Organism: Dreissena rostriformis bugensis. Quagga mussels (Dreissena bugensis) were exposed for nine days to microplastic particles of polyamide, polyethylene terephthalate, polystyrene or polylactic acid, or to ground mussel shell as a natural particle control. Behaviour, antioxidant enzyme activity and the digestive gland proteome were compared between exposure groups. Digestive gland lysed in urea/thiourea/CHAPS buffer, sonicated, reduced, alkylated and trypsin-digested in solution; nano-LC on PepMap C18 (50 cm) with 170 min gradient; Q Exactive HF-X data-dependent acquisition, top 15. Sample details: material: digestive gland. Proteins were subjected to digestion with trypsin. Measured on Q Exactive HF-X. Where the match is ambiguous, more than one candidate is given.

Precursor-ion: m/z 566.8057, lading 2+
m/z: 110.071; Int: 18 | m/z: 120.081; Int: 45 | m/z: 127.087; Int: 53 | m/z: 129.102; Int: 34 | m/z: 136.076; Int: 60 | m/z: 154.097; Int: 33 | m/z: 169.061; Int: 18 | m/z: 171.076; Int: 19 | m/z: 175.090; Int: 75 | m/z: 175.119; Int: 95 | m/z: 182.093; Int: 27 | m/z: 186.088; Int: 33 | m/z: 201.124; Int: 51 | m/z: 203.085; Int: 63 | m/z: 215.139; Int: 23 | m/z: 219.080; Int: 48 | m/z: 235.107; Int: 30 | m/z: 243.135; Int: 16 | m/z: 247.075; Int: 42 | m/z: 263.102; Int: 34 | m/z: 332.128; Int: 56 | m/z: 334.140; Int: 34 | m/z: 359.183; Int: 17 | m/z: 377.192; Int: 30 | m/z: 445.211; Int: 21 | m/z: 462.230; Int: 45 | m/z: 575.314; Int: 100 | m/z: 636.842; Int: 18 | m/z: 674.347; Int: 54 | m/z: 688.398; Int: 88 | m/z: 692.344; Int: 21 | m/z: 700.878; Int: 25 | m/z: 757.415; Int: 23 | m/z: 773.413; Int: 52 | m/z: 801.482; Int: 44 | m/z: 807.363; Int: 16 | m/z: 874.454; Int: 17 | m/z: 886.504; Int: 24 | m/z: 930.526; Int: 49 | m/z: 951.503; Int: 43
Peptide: AMELILTADR 0.99
PTMs: none; Chemical formula: C48H85N13O16S; Theoretical neutral mass: 1131.5958 Da; Source protein: Enoyl-CoA hydratase, mitochondrial (DPMN_190724, A0A9D4B6D9); Observed mass: 1131.597 Da
Fragment annotation: a2 (175.090); y1 (175.119); b2 (203.085); b3 (332.128); b4 (445.211); y4 (462.230); y5 (575.314); y6 (688.398); y7 (801.482); y8 (930.526)